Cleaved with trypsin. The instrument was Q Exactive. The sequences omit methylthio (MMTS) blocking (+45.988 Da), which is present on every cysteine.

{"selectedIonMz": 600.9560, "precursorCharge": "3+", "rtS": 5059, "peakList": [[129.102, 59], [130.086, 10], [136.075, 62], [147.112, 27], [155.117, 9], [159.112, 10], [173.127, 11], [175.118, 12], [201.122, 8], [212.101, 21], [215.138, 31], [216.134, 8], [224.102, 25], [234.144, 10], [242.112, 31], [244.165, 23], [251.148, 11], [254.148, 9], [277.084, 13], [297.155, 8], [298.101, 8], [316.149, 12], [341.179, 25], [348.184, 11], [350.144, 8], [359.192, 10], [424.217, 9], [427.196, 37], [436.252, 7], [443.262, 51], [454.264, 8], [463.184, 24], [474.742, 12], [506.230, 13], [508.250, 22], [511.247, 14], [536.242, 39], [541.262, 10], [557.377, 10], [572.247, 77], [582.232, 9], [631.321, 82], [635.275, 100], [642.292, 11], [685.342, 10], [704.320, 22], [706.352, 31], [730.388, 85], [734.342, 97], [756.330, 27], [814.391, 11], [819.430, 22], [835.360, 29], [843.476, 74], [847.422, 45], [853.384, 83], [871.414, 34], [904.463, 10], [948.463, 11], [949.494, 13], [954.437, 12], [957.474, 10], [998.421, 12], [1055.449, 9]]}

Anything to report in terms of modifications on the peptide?
Nope.

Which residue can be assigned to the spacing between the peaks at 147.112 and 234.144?
The spacing comes out at 87.032. That corresponds to serine (S), residue mass 87.032.

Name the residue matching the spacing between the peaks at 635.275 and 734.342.
Subtraction gives 99.067, which matches the residue mass of valine (V) (99.068).

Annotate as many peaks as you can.
129.102 [y1-H2O]; 130.086 [y1-NH3]; 136.075 [immonium Y]; 147.112 [y1]; 216.134 [y2-H2O]; 234.144 [y2]; 348.184 [y3]; 424.217 [b7^2]; 427.196 [y7^2]; 474.742 [b8^2]; 506.230 [b4]; 511.247 [y4]; 635.275 [b5]; 642.292 [y5]; 704.320 [y12-NH3^2]; 706.352 [a6]; 734.342 [b6]; 756.330 [y6]; 819.430 [a7]; 835.360 [y7-H2O]; 847.422 [b7]; 853.384 [y7]; 948.463 [b8]; 954.437 [y8]

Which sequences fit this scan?
1) RGYEEVITPNMYNSK | 0.99

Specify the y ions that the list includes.
y1, y2, y3, y4, y5, y6, y7 and y8.